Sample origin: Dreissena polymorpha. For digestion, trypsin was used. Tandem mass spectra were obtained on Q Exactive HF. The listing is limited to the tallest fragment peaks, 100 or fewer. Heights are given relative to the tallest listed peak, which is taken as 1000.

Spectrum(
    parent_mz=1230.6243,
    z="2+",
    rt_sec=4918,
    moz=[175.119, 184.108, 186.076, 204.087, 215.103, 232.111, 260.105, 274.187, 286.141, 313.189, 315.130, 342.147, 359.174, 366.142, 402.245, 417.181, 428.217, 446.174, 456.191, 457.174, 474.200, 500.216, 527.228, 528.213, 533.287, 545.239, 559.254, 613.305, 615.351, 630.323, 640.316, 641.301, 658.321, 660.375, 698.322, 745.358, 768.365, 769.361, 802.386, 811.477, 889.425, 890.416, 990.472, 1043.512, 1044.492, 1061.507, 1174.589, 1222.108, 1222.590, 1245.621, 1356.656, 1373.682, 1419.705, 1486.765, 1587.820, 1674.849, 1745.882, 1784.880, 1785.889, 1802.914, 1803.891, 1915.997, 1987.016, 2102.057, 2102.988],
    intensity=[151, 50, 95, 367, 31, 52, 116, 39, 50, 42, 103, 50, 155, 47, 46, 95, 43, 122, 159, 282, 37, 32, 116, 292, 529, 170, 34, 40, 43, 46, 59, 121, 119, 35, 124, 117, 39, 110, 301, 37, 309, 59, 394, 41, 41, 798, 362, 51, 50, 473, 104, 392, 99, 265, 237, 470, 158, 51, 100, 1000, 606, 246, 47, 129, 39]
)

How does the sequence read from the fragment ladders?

Precursor neutral mass is 2459.234 Da (m/z 1230.6243, charge state 2+).

y series (read from the C-terminus; start 19.018, water plus a proton):
y1 175.119: +156.101 = R
y2 274.187: +99.068 = V
y3 402.245: +128.058 = Q
y4 533.287: +131.042 = M
y6 745.358: +212.071 = tentatively D + P, order unknown
y7 802.386: +57.028 = G
y8 889.425: +87.039 = S
y9 990.472: +101.047 = T
y10 1061.507: +71.035 = A
y11 1174.589: +113.082 = L/I
y12 1245.621: +71.032 = A
y13 1373.682: +128.061 = Q
y14 1486.765: +113.083 = L/I
y15 1587.820: +101.055 = T
y16 1674.849: +87.029 = S
y17 1745.882: +71.033 = A
y18 1802.914: +57.032 = G
y19 1915.997: +113.083 = L/I
y20 1987.016: +71.019 = A
y21 2102.057: +115.041 = D
From the final y ion to the full peptide (MH+): 358.18 = a gap that this step does not resolve

b ladder (N-terminus first), start = proton (1.007):
b2 260.105: +259.098 = tentatively C(+57.02) + V, or M + Q, order unknown
b3 359.174: +99.069 = V
b4 474.200: +115.026 = D
b5 545.239: +71.039 = A
b6 658.321: +113.082 = L/I

These singly charged ions give only part of the sequence: [259.098 Da]VDALGASTLQALATSG[212.071 Da]MQVR. I and L are not distinguished.

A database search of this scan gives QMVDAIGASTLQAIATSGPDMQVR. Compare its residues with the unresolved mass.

259.098 Da is QM, whose residues add up to 259.099.
212.071 Da is PD, whose residues add up to 212.080.
The peptide's calculated mass is 2459.215 Da.

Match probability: 90%
Explained peaks:
175.119,y1
274.187,y2
402.245,y3
533.287,y4
745.358,y6
802.386,y7
889.425,y8
990.472,y9
1061.507,y10
1174.589,y11
1245.621,y12
1373.682,y13
1486.765,y14
1587.820,y15
1674.849,y16
1745.882,y17
1802.914,y18
1915.997,y19
1987.016,y20
2102.057,y21
260.105,b2
359.174,b3
474.200,b4
545.239,b5
658.321,b6
1356.656,y13-17
1784.880,y18-18
1785.889,y18-17
342.147,b3-17
456.191,b4-18
457.174,b4-17
527.228,b5-18
528.213,b5-17
640.316,b6-18
641.301,b6-17
698.322,b7-17
768.365,b8-18
769.361,b8-17
232.111,a2
630.323,a6
1222.108,parent-17(2+)
215.103,int(VD)
286.141,int(VDA)
313.189,int(LQA)
417.181,int(MVDA)